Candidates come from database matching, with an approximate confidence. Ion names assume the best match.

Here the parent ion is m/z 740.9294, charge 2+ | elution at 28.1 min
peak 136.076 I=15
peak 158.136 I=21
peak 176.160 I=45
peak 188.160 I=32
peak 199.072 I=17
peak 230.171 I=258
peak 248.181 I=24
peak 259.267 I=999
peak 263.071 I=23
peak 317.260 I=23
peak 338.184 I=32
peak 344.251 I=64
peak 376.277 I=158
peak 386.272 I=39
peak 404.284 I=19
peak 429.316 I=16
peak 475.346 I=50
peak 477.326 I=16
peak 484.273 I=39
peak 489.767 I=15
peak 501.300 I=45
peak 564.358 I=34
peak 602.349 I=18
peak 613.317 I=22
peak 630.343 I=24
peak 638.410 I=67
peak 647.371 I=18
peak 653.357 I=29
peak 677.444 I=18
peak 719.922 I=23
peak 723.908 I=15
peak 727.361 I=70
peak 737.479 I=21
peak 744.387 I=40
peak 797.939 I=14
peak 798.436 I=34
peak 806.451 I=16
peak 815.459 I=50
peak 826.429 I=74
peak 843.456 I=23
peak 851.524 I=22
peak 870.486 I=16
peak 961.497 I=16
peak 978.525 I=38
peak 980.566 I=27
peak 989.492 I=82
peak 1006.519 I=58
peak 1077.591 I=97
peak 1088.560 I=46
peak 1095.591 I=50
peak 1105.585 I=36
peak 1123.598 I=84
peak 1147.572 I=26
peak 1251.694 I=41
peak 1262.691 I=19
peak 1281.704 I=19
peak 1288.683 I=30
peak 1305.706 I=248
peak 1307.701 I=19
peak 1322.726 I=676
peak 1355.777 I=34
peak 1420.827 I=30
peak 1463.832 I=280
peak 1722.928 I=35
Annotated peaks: 376.277 is y(1), 475.346 is y(2), 638.410 is y(3), 737.479 is y(4), 851.524 is y(5), 980.566 is y(6), 1095.591 is y(7), 386.272 is b(1), 501.300 is b(2), 630.343 is b(3), 744.387 is b(4), 843.456 is b(5), 1006.519 is b(6), 1105.585 is b(7), 1077.591 is y(7)-H2O, 484.273 is b(2)-NH3, 613.317 is b(3)-NH3, 727.361 is b(4)-NH3, 826.429 is b(5)-NH3, 989.492 is b(6)-NH3, 1088.560 is b(7)-NH3, 602.349 is a(3), 815.459 is a(5), 978.525 is a(6), 136.076 is Y immonium, 230.171 is cleaved tag
Peptide call: (tmt)-RN(deam)ENVYVK(tmt)
ID confidence: very high
Error: -0.6 ppm
Bonds covered: 7 of 7
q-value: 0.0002
Protein: Laccase (cotA, P07788)
Position in protein: 64-71
Observed mass: 1479.844 Da
Order not shown by the fragments: none

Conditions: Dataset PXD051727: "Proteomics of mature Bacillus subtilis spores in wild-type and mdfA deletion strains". The sample is from Bacillus subtilis PY79. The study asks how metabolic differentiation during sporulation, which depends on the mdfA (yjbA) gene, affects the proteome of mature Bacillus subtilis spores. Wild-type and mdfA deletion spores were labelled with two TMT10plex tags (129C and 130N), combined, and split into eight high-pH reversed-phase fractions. The sample: strain: PY79; material: mature spores; extract: high pH reversed-phase peptide fraction; fraction: 3. The proteins were cleaved with trypsin. These spectra were measured on Orbitrap Fusion.